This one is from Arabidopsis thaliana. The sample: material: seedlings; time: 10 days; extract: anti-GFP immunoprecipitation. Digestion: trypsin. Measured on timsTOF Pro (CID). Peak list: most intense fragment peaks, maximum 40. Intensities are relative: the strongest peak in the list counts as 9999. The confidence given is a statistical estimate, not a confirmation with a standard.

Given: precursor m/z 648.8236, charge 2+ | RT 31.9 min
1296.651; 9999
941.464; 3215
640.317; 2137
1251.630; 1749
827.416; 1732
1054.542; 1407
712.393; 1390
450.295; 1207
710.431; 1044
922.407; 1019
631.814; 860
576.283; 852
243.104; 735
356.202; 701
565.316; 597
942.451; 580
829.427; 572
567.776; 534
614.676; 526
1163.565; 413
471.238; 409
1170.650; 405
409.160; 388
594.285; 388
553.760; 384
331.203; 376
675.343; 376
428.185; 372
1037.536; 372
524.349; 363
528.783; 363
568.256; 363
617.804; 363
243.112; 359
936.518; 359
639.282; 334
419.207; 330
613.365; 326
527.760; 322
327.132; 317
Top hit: [+57.0215]-ANLNDFDRFK (speculative)
Fragment annotation:
1296.65  precursor
941.46  y7
640.32  precursor-NH3²⁺
827.42  y6
1054.54  y8
712.39  y5
576.28  y9-NH3²⁺
356.20  b3
565.32  y4
471.24  y7²⁺
243.11  b2
419.21  int FDR